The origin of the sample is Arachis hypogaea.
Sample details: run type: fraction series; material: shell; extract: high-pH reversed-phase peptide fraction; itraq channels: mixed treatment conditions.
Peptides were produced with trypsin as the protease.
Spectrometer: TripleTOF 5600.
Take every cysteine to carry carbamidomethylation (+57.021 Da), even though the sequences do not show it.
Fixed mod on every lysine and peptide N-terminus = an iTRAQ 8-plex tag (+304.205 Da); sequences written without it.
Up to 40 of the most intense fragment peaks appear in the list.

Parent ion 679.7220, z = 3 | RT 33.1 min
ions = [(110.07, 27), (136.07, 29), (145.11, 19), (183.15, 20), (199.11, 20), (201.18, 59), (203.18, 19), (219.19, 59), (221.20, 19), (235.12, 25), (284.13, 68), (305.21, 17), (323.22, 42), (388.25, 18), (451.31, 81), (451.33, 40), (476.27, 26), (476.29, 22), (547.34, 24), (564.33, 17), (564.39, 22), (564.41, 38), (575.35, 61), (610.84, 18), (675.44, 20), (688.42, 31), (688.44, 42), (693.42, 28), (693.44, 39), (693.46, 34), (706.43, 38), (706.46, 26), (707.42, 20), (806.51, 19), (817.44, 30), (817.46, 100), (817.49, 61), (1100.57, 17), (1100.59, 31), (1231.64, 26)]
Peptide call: GNVLEPEGMIEIK
P(correct): 99%
Mods: only the fixed ones; Precursor error: +0.2 ppm; Cleavages seen: 9 of 12; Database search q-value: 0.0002; Precursor neutral mass: 2036.144 Da; Order not shown by the fragments: G1-N2, P6-G8
Labelled peaks: [(451.31, "y1"), (476.27, "b2"), (547.34, "a3"), (564.41, "y2"), (575.35, "b3"), (610.84, "y8++"), (675.44, "y3-H2O"), (688.44, "b4"), (693.44, "y3"), (817.46, "b5"), (1100.59, "b8"), (1231.64, "b9")]